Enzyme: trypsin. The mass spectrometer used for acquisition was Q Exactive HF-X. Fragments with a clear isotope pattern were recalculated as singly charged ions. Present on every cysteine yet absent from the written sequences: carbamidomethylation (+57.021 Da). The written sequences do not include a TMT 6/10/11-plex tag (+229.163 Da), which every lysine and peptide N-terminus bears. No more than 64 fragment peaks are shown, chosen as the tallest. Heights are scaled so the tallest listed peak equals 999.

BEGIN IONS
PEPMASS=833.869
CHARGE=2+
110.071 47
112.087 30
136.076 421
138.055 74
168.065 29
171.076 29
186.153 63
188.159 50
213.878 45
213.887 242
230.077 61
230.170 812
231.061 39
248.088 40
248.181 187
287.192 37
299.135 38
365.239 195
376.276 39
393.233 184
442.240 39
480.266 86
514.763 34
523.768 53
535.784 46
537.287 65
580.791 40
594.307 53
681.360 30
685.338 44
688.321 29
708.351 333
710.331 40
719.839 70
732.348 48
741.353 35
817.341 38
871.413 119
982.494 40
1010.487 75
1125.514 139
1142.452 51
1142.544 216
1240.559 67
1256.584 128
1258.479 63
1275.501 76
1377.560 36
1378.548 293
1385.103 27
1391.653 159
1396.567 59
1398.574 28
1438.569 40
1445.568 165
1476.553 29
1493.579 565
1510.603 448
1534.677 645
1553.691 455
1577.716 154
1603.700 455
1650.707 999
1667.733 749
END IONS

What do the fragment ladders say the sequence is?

The precursor at m/z 833.869 with charge 2+ has a neutral mass of 1665.723 Da.

b series from the N-terminal end, starting value H+ (1.007):
b1 393.233: +392.226 = Y with the terminal +229.16
b2 480.266: +87.033 = S
b3 537.287: +57.021 = G
b4 594.307: +57.020 = G
b5 708.351: +114.044 = N
b6 871.413: +163.062 = Y
b8 1142.544: +271.131 = perhaps D + R (order unknown)
b9 1256.584: +114.040 = N
b11 1534.677: +278.093 = perhaps D + Y, or F + M, or M + M(+15.99) (order unknown)
Beyond the last b ion, up to the whole peptide (MH+, less water): 114.04 = N

Together the steps give YSGGNY{271.131}N{278.093}N, with each open stretch written as its mass.

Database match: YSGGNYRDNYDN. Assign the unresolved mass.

Gap 271.131 -> RD (271.128)
Gap 278.093 -> YD (278.090)
Calculated mass 1665.722 Da; observed 1665.723 Da.

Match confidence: firm
What each peak is:
248.088 → y2
393.233 → b1
480.266 → b2
537.287 → b3
594.307 → b4
708.351 → b5
871.413 → b6
1142.544 → b8
1256.584 → b9
710.331 → b10++
1534.677 → b11
230.077 → y2-H2O
231.061 → y2-NH3
1010.487 → b7-NH3
1125.514 → b8-NH3
365.239 → a1
112.087 → imm. R-NH3
136.076 → imm. Y
230.170 → tag ion